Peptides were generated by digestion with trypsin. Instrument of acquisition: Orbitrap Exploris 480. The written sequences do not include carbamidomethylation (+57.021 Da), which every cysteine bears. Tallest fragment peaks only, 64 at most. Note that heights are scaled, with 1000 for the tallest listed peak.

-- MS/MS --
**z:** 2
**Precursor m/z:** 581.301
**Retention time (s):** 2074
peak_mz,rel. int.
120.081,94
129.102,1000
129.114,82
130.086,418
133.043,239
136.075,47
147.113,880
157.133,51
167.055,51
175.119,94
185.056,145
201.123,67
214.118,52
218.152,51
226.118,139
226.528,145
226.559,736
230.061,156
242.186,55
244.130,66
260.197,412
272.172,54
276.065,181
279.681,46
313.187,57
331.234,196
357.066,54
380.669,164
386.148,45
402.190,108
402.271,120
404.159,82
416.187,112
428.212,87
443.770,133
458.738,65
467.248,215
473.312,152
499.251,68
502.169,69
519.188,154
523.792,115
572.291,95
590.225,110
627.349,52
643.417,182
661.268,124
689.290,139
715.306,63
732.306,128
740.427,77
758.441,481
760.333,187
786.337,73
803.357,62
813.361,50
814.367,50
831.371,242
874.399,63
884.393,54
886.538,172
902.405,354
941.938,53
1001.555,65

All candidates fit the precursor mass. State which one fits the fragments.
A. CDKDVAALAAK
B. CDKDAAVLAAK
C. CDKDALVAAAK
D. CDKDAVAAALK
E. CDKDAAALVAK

D - CDKDAVAAALK. The number of matched b and y ions is 15 for A, 15 for B, 11 for C, 20 for D and 13 for E.

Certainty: 99%
Assignments: 129.10 = y1-18, 130.09 = y1-17, 133.04 = a1, 147.11 = y1, 214.12 = int(AAA), 242.19 = y2-18, 244.13 = int(DK), 260.20 = y2, 276.07 = b2, 313.19 = int(AVAA), 331.23 = y3, 380.67 = b7(2+), 386.15 = b3-18, 402.27 = y4, 404.16 = b3, 416.19 = b8(2+), 443.77 = y9(2+), 473.31 = y5, 519.19 = b4, 572.29 = p-18(2+), 590.23 = b5, 643.42 = y7, 689.29 = b6, 740.43 = y8-18, 758.44 = y8, 760.33 = b7, 813.36 = b8-18, 814.37 = b8-18 13C, 831.37 = b8, 884.39 = b9-18, 886.54 = y9, 902.41 = b9, 1001.56 = y10